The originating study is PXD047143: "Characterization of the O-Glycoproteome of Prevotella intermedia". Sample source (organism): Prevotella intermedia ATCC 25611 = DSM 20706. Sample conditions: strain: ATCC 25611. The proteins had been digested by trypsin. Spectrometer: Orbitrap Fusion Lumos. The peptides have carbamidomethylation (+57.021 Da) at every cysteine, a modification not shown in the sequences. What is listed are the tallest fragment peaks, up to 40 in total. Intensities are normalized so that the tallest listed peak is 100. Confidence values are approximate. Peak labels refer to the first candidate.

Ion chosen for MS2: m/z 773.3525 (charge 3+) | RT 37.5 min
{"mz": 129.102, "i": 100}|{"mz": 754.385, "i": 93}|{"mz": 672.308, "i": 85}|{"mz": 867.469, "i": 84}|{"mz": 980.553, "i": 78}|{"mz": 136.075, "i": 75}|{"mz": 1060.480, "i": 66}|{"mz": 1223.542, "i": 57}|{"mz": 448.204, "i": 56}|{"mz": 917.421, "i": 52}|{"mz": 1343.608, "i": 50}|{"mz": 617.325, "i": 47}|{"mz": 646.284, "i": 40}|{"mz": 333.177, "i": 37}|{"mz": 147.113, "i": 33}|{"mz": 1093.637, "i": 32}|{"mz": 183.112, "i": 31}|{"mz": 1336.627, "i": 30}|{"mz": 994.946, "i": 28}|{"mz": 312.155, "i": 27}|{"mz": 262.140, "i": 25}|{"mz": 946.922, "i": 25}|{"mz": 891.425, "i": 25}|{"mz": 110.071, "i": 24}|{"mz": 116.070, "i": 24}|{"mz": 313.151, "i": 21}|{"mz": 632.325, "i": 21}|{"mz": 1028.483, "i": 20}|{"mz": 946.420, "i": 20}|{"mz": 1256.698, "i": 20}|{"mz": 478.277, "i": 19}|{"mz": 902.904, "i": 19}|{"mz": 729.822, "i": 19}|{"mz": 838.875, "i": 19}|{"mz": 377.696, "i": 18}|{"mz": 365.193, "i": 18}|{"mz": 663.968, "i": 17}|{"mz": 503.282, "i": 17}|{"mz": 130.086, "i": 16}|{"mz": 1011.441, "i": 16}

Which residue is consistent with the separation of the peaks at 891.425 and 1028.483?
They sit 137.058 apart, and that matches histidine (H) (residue mass 137.059).

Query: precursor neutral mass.
2317.036 Da = 3 × (m/z − 1.00728).

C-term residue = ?
Lysine (K)

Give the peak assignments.
147.11 = y(1) +K, 333.18 = y(3) +GE, 448.20 = y(4) +N(deam), 632.33 = y(6) +AL, 891.43 = y(8) +CV, 1028.48 = y(9) +H, 1343.61 = y(12) +PSM, 672.31 = y(12)(2+), 729.82 = y(13)(2+) +D, 838.88 = y(15)(2+) +AF, 902.90 = y(17)(2+) +GA, 946.42 = y(18)(2+) +S, 994.95 = y(19)(2+) +P, 129.10 = y(1)-18, 130.09 = y(1)-17, 183.11 = b(2)-18, 312.16 = b(3)-18, 313.15 = int(PSGA), 110.07 = Imm-H, 946.92 = y(18)(2+) iso1

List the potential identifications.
{"ISEPSGAAFDPSMHCVALN(deam)GEK": 0.99}